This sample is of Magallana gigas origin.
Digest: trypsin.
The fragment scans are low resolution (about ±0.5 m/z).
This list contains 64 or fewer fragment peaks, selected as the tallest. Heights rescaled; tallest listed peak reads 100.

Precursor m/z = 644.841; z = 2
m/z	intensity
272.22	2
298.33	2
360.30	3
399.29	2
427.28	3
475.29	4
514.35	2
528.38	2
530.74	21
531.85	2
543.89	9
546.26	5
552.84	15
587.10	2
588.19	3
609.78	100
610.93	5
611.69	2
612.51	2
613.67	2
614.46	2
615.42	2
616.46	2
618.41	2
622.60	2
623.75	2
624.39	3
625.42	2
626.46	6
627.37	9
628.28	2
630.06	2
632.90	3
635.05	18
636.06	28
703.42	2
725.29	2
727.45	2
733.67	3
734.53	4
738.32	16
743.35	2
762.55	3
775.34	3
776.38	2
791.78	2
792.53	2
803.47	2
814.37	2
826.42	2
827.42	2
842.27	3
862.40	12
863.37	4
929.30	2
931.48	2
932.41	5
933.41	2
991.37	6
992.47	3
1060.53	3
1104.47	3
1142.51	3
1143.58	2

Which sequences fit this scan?
LALESQTADNVK (99%)

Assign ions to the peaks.
b3 298.33 | y3 360.30 | b4 427.28 | y4 475.29 | y10-H2O^2+ 543.89 | y5 546.26 | y10^2+ 552.84 | b6-H2O 624.39 | prec-H2O^2+ 636.06 | b7 743.35 | y7 775.34 | y7 13C 776.38 | b8 814.37 | y8 862.40 | y8 13C 863.37 | b9 929.30 | y9 991.37 | y9 13C 992.47 | y10 1104.47 | b11 1142.51 | b11 13C 1143.58

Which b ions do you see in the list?
b3, b4, b7, b8, b9 and b11.